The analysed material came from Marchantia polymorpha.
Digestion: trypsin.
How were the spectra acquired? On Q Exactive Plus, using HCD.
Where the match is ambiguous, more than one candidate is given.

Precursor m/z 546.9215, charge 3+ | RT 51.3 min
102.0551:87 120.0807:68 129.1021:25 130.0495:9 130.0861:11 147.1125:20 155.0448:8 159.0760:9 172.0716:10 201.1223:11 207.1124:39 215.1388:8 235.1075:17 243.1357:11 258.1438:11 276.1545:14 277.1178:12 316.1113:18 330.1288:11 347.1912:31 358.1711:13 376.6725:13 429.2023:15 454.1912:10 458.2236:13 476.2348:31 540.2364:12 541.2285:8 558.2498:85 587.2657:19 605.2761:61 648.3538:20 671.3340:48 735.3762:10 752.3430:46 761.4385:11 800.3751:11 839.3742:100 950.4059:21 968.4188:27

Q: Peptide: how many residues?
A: The peptide has 14 residues.

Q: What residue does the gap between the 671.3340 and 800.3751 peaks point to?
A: Measured gap 129.0411 versus residue mass 129.0426: a match to glutamate (E).

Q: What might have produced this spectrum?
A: NKDAELESFEEAEK - 99%

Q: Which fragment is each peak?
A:
102.06 → imm E
120.08 → imm F
129.10 → y1-H2O
130.09 → y1-NH3
147.11 → y1
207.11 → internal SF-CO
235.11 → internal SF
258.14 → y2-H2O
276.15 → y2
277.12 → internal FE
316.11 → internal DAE
330.13 → internal EEA
347.19 → y3
358.17 → b3
376.67 → y6(2+)
458.22 → y4-H2O
476.23 → y4
540.24 → b5-H2O
541.23 → b5-NH3
558.25 → b5
587.27 → y5-H2O
605.28 → y5
671.33 → b6
752.34 → y6
800.38 → b7
839.37 → y7
950.41 → y8-H2O
968.42 → y8

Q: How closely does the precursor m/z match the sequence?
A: Using the theoretical m/z of 546.9213, one obtains an error of +0.4 ppm.

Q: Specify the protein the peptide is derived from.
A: Calreticulin (AXG93_2024s1070, A0A176VM46), residues 412 to 425; the same sequence is also encoded elsewhere (other genes: 1).

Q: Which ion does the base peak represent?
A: m/z 839.3742 is assigned as y7, that is, the last 7 residues (SFEEAEK), charge 1+.

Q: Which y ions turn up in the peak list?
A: y1, y2, y3, y4, y5, y6, y7 and y8.